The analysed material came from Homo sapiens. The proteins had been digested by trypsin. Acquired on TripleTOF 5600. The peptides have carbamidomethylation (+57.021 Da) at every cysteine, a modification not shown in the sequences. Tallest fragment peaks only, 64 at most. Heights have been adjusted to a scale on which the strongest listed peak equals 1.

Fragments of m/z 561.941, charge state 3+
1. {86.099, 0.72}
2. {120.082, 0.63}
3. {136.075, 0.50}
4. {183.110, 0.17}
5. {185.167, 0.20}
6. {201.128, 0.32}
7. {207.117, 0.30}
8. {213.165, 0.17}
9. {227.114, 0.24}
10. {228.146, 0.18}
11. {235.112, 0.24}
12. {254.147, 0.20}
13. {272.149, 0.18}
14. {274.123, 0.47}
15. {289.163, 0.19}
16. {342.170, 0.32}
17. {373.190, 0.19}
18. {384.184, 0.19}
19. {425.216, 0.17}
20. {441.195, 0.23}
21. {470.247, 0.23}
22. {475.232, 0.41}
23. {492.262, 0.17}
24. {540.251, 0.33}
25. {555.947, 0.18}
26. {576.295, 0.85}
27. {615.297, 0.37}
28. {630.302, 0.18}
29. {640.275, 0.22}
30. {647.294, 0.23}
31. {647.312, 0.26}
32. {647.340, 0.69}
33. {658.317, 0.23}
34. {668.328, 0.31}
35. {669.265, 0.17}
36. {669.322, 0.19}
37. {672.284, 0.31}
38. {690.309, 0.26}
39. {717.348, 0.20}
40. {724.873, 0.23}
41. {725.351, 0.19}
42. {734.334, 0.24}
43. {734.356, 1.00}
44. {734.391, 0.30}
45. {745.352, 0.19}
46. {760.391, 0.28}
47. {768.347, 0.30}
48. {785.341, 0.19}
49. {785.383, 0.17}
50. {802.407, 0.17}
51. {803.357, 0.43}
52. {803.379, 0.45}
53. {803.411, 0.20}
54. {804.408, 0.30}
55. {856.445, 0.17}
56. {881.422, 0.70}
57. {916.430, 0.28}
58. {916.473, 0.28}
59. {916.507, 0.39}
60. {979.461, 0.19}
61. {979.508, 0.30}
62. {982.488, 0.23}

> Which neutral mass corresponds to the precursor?
1682.801 Da, from (m/z − 1.00728) × 3.

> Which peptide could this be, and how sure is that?
ICVQNSTFSATWNR
ID confidence: 90%

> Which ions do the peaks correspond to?
86.099 [Imm-L/I]; 120.082 [Imm-F]; 274.123 [b2]; 289.163 [y2]; 373.190 [b3]; 475.232 [y3]; 576.295 [y4]; 615.297 [b5]; 630.302 [y5-NH3]; 647.294 [y11-H2O++]; 734.356 [y6]; 803.379 [b7]; 881.422 [y7]; 982.488 [y8]